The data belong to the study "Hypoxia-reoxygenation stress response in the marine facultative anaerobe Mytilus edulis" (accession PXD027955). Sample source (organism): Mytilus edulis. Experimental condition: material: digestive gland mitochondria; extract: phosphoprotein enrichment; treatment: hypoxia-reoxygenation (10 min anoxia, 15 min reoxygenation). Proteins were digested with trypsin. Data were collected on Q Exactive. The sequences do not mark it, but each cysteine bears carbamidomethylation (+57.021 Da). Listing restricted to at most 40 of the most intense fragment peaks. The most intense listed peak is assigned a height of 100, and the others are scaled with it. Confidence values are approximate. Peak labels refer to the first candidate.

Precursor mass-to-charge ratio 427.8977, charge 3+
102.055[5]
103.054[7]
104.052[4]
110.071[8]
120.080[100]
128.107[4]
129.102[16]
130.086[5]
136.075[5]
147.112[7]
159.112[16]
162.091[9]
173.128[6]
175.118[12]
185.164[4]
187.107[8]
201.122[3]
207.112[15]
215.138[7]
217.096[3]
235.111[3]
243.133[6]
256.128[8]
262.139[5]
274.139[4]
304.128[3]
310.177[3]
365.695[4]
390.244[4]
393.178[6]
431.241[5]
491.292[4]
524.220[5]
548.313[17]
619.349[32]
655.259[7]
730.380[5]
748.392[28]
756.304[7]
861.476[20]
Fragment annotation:
imm(E) 102.055
imm(F) 120.080
int. SV-CO 159.112
y1 175.118
int. SV 187.107
a2 207.112
int. LE-CO 215.138
b2-H2O 217.096
int. LE 243.133
int. SSV-H2O 256.128
int. SSV 274.139
b3-H2O 304.128
y6^2 310.177
y7-H2O^2 365.695
y3 390.244
y8^2 431.241
y4 491.292
y5 548.313
y6 619.349
y7-H2O 730.380
y7 748.392
y8 861.476
Possible sequences:
1. FSSVLEAGTSKR (0.99)
Modified residues: none
Mass error: -0.9 ppm
Intensity explained: 74%
Residues the ladder does not order: F1-V4, S10-K11